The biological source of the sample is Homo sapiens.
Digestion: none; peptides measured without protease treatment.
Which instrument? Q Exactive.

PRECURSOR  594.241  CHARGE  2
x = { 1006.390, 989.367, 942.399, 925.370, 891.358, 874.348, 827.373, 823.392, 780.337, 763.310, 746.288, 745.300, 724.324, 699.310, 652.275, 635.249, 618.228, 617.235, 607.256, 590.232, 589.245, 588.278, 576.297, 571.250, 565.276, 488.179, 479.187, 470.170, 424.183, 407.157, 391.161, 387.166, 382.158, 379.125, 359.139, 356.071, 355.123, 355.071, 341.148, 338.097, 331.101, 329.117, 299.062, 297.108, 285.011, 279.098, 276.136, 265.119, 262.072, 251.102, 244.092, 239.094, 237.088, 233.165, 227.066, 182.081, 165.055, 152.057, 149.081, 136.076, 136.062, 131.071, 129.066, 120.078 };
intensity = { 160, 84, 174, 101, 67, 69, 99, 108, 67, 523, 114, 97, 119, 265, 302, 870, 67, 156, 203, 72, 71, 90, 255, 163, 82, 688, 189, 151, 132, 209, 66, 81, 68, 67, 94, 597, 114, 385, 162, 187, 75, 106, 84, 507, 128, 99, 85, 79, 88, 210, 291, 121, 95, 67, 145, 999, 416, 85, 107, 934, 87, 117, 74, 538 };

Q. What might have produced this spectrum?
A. M(+15.99)PNEFQQDY - 98%

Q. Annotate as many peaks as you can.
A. y1 = 182.081 | y2 = 297.108 | b3 = 359.139 | b4 = 488.179 | b5 = 635.249 | b6 = 763.310 | b7 = 891.358 | b8 = 1006.390 | y2-H2O = 279.098 | y3-H2O = 407.157 | y7-H2O = 925.370 | b4-CH4SO = 424.183 | b4-H2O = 470.170 | b5-CH4SO = 571.250 | b5-H2O = 617.235 | b5-NH3 = 618.228 | b6-CH4SO = 699.310 | b6-H2O = 745.300 | b6-NH3 = 746.288 | b7-CH4SO = 827.373 | b7-NH3 = 874.348 | b8-CH4SO = 942.399 | b8-NH3 = 989.367 | a5 = 607.256 | internal NE = 244.092 | internal FQ = 276.136 | internal NEF = 391.161 | F immonium = 120.078 | Y immonium = 136.076

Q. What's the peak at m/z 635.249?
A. You are looking at b5 at m/z 635.249, which corresponds to the first 5 residues (MPNEF), charge 1+.

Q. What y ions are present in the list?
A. y1 and y2.

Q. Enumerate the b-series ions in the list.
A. b3, b4, b5, b6, b7 and b8.

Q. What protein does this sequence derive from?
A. Lymphocyte antigen 75 (LY75, O60449), residues 739 to 747.